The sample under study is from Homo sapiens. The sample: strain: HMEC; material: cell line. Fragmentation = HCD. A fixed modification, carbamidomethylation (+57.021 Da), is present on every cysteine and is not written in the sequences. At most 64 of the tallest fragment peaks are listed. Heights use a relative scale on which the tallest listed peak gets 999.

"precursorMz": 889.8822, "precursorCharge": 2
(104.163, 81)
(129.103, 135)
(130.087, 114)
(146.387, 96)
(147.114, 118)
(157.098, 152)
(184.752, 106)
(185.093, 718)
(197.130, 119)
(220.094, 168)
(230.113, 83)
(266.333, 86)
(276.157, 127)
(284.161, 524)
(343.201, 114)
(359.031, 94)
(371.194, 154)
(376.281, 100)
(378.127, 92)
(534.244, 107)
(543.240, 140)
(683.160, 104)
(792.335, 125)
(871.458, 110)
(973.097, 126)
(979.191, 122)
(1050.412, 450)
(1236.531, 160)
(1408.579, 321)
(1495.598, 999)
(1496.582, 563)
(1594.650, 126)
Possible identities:
  SPVSGDSVEEEEEEEK	0.99
Modifications: none
Calculated mass: 1777.7378 Da
Backbone bonds with an ion: 9 of 15
Protein's organism: Homo sapiens
Peak labels: 129.103 [y1-H2O]; 130.087 [y1-NH3]; 147.114 [y1]; 157.098 [a2]; 185.093 [b2]; 197.130 [int. PV]; 276.157 [y2]; 284.161 [b3]; 343.201 [a4]; 371.194 [b4]; 534.244 [y4]; 543.240 [b6]; 792.335 [y6]; 1050.412 [y8]; 1236.531 [y10]; 1408.579 [y12]; 1495.598 [y13]; 1594.650 [y14]